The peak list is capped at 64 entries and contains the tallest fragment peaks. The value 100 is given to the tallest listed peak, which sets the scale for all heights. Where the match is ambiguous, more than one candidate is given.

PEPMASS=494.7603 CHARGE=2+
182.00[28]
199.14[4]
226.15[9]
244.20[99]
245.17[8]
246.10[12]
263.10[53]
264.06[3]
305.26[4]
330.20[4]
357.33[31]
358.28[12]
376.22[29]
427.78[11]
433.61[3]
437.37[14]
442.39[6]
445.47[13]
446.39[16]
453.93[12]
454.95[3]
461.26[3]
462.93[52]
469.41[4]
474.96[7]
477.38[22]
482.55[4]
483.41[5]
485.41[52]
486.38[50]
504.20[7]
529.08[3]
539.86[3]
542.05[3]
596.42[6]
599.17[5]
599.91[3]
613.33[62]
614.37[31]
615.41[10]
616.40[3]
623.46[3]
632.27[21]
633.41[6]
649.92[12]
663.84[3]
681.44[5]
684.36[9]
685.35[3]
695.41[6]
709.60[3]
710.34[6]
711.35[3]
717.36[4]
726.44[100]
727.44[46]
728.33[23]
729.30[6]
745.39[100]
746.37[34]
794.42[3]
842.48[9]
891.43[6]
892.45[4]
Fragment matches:
| m/z | ion |
|---|---|
| 244.20 | y2 +PK |
| 357.33 | y3 +L |
| 485.41 | y4 +Q |
| 613.33 | y5 +Q |
| 726.44 | y6 +I |
| 437.37 | y7^2 +M(+15.99) |
| 263.10 | b2 +DM(+15.99) |
| 376.22 | b3 +I |
| 504.20 | b4 +Q |
| 632.27 | b5 +Q |
| 745.39 | b6 +L |
| 842.48 | b7 +P |
| 226.15 | y2-H2O |
| 596.42 | y5-NH3 |
| 246.10 | b2-NH3 |
| 717.36 | a6 |
| 614.37 | y5 isotope |
| 633.41 | b5 isotope |
| 727.44 | y6 isotope |
| 746.37 | b6 isotope |
Interpretation: DM(+15.99)IQQLPK, probability 0.99
Error: +0.1 ppm | Share of listed intensity explained: 65% | Cleavages seen: 7 of 7 | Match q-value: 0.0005 | Residues the ladder does not order: none

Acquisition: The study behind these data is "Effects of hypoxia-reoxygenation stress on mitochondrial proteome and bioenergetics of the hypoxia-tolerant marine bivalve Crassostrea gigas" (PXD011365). Sample species: Magallana gigas. Experimental condition: material: gill mitochondria; extract: phosphoprotein-enriched mitochondrial proteins. The digest was prepared with trypsin. Fragment masses are of low resolution, good to about 0.5 m/z.